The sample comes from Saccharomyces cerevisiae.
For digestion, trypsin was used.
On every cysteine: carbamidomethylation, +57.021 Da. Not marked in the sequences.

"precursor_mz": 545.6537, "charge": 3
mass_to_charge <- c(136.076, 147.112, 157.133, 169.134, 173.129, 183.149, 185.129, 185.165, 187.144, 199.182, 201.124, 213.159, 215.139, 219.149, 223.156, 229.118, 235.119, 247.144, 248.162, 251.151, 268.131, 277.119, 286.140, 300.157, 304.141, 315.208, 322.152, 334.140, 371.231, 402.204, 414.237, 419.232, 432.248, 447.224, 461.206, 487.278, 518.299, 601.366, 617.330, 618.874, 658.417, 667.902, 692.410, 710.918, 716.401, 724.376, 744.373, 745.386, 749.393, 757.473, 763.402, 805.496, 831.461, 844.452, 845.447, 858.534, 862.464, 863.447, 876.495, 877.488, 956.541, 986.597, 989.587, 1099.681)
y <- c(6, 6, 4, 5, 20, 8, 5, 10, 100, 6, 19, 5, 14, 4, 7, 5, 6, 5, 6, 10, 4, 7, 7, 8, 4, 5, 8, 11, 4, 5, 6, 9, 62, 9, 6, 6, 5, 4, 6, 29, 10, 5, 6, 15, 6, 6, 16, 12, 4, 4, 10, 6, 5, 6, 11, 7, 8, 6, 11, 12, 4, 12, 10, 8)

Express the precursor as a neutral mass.
1633.939 Da = 3 × (m/z − 1.00728).

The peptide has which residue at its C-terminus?
It is lysine (K).

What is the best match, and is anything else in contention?
TISPHIQTVLIPSTK
Certainty: 99%

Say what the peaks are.
147.112 → y1
173.129 → int(IS-CO)
185.165 → int(VL-CO)
187.144 → a2
201.124 → int(IS)
213.159 → int(VL)
215.139 → b2
223.156 → int(HI-CO)
235.119 → int(PH)
248.162 → y2
251.151 → int(HI)
268.131 → int(PST-H2O)
286.140 → int(PST)
304.141 → int(SPH-H2O)
322.152 → int(SPH)
414.237 → y4-H2O
432.248 → y4
618.874 → y11++
658.417 → y6
710.918 → y13++
757.473 → y7
858.534 → y8
986.597 → y9
1099.681 → y10

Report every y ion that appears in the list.
y1, y2, y4, y6, y7, y8, y9, y10, y11 and y13.

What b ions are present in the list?
b2.

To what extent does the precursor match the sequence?
Taking 545.6540 as the calculated m/z, the error equals -0.6 ppm.